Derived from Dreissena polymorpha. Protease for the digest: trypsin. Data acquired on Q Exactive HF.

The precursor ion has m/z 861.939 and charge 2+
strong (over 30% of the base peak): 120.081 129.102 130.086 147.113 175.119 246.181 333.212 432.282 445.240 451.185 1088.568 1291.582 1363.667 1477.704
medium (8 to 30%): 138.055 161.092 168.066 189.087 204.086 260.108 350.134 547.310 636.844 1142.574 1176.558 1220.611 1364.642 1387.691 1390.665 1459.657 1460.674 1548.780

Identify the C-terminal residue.
Lysine (K)

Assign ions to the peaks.
147.113 -> y1 +K, 246.181 -> y2 +V, 333.212 -> y3 +S, 432.282 -> y4 +V, 547.310 -> y5 +D, 445.240 -> y8²⁺ +RAD, 1088.568 -> y10 +AQ, 636.844 -> y12²⁺ +LA, 1387.691 -> y13 +D, 189.087 -> b2 +TS, 451.185 -> b4 +FD, 1176.558 -> b11, 1291.582 -> b12 +D, 1390.665 -> b13 +V, 1477.704 -> b14 +S, 129.102 -> y1-H2O, 130.086 -> y1-NH3, 1142.574 -> y11-NH3, 1459.657 -> b14-H2O, 1460.674 -> b14-NH3, 161.092 -> a2, 350.134 -> int. SFD, 120.081 -> imm. F

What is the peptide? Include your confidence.
TSFDLAAQRADDVSVK
Probability: 99%

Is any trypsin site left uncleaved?
Yes; the enzyme missed 1, after R9.